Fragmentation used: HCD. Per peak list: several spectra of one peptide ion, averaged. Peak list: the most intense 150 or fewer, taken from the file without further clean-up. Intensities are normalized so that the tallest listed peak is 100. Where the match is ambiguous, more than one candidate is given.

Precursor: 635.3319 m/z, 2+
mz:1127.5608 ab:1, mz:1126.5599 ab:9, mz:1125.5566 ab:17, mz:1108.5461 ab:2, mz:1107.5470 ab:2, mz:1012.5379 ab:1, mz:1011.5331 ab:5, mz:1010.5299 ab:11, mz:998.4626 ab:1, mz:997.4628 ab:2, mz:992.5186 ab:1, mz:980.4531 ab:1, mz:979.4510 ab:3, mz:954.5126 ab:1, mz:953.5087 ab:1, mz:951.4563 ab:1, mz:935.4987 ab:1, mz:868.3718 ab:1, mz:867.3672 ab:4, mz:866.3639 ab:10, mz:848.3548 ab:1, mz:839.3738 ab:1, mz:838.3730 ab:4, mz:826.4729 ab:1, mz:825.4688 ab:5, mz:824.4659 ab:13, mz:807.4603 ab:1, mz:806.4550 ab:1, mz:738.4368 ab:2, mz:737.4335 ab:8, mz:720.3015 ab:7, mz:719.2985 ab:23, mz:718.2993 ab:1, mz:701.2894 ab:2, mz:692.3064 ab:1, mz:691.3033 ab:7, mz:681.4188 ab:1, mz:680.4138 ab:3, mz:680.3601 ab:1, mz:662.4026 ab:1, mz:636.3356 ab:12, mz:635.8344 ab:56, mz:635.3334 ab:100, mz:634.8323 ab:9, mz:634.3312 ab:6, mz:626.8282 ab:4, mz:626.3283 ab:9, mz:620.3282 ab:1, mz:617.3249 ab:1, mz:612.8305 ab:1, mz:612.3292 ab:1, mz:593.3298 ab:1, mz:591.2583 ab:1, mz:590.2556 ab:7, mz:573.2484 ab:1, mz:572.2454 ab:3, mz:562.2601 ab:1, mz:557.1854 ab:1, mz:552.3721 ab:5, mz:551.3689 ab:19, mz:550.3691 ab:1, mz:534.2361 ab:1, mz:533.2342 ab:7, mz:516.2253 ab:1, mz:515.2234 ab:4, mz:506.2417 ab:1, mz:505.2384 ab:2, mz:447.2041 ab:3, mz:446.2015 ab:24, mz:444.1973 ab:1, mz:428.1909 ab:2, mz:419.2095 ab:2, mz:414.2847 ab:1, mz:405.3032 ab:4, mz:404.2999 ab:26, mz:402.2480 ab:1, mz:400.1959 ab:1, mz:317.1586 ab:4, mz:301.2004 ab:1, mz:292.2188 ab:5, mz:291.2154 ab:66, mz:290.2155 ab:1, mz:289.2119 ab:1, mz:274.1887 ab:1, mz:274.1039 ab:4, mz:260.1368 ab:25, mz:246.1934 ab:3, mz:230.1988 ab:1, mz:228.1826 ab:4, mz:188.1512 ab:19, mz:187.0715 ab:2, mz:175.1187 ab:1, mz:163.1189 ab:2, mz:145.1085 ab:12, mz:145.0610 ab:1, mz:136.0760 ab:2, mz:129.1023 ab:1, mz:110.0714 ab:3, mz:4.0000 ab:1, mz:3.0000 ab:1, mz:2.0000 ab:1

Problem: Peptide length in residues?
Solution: Residues: 9.

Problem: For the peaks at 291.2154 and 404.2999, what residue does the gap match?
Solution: The two peaks differ by 113.0845; this matches leucine or isoleucine (L/I), residue mass 113.0841.

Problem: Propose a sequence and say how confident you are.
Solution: [iTRAQ4plex]-DGESGEFLK[iTRAQ4plex] 99%

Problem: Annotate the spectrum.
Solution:
mz,ion
291.2154,y1
404.2999,y2
551.3689,y3
680.4138,y4
737.4335,y5
824.4659,y6
953.5087,y7
1010.5299,y8
260.1368,b1
317.1586,b2
446.2015,b3
533.2342,b4
590.2556,b5
719.2985,b6
866.3639,b7
979.4510,b8
274.1887,y1-NH3
662.4026,y4-H2O
806.4550,y6-H2O
935.4987,y7-H2O
992.5186,y8-H2O
428.1909,b3-H2O
515.2234,b4-H2O
572.2454,b5-H2O
701.2894,b6-H2O
848.3548,b7-H2O
505.2384,a4
562.2601,a5
691.3033,a6
838.3730,a7
951.4563,a8
626.3283,precursor-H2O 2+
635.3334,precursor 2+
145.0610,int. SG
187.0715,int. GE
274.1039,int. GES
145.1085,whole tag
292.2188,y1 M+1
405.3032,y2 M+1
447.2041,b3 M+1
506.2417,a4 M+1
516.2253,b4-H2O M+1
534.2361,b4 M+1
552.3721,y3 M+1
573.2484,b5-H2O M+1
591.2583,b5 M+1
626.8282,precursor-H2O 2+ M+1
635.8344,precursor 2+ M+1
636.3356,precursor 2+ M+2
681.4188,y4 M+1
692.3064,a6 M+1
720.3015,b6 M+1
738.4368,y5 M+1
807.4603,y6-H2O M+1
825.4688,y6 M+1
826.4729,y6 M+2
839.3738,a7 M+1
867.3672,b7 M+1
868.3718,b7 M+2
954.5126,y7 M+1
980.4531,b8 M+1
1011.5331,y8 M+1
1012.5379,y8 M+2

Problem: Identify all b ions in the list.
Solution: b1, b2, b3, b4, b5, b6, b7 and b8.

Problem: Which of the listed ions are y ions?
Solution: y1, y2, y3, y4, y5, y6, y7 and y8.

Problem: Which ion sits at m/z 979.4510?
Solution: The peak at m/z 979.4510 belongs to b8, i.e. the first 8 residues (DGESGEFL), charge 1+.